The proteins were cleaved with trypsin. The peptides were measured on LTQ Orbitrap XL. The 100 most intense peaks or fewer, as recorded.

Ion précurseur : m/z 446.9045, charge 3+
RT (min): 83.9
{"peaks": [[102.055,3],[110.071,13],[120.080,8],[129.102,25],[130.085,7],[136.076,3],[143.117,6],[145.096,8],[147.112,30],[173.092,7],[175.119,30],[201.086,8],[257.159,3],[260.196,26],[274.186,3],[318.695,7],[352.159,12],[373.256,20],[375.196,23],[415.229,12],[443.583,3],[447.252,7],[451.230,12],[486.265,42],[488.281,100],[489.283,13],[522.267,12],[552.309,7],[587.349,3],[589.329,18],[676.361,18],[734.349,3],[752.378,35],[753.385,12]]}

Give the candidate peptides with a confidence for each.
VHDVAETVDVVR
Confidence: 0.99

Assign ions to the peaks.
[(102.055, "Imm-E"), (110.071, "Imm-H"), (173.092, "internal AE-CO"), (175.119, "y1"), (201.086, "internal AE"), (257.159, "y2-NH3"), (274.186, "y2"), (352.159, "b3"), (373.256, "y3"), (451.230, "b4"), (488.281, "y4"), (489.283, "y4 M+1"), (522.267, "b5"), (587.349, "y5"), (734.349, "b7-H2O")]

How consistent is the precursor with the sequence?
Theoretical m/z = 446.9053, thus error = -1.7 ppm.

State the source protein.
Dihydropteroate synthase (folP, Q88DV2), residues 263 to 274.

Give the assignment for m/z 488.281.
m/z 488.281 = y4; the last 4 residues (DVVR), charge 1+.

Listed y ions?
y1, y2, y3, y4 and y5.